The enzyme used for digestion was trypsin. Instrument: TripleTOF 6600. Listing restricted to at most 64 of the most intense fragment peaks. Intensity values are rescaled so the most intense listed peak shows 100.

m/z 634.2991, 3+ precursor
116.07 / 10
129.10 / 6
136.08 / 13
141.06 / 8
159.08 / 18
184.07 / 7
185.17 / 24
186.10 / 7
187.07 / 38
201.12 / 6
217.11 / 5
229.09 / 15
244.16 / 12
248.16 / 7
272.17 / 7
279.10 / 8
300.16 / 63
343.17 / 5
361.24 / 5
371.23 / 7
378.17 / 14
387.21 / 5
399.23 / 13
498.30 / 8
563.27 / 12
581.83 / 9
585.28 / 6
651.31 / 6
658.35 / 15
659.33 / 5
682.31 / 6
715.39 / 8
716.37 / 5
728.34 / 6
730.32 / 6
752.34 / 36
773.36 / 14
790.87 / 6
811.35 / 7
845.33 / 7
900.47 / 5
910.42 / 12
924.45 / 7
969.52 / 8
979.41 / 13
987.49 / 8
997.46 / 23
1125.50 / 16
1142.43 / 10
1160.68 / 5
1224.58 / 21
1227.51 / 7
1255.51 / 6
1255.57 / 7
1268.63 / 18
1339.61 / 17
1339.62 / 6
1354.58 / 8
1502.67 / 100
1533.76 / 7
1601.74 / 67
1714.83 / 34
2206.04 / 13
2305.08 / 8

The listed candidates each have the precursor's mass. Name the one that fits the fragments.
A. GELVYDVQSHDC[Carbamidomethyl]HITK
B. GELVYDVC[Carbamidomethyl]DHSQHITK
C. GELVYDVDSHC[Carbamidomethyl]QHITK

Option: A; peptide: GELVYDVQSHDC[Carbamidomethyl]HITK. Series b and y, matched ions: 17 for A, 13 for B and 13 for C.

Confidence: 0.99
Annotation: 116.07 = y2-NH3^2, 129.10 = y1-H2O, 136.08 = imm Y, 159.08 = a2, 187.07 = b2, 248.16 = y2, 272.17 = a3, 279.10 = int(YD), 300.16 = b3, 361.24 = y3, 378.17 = int(VYD), 399.23 = b4, 498.30 = y4, 563.27 = y9^2, 658.35 = y5, 773.36 = y6, 910.42 = y7, 997.46 = y8, 1125.50 = y9, 1224.58 = y10, 1339.61 = y11, 1502.67 = y12, 1601.74 = y13, 1714.83 = y14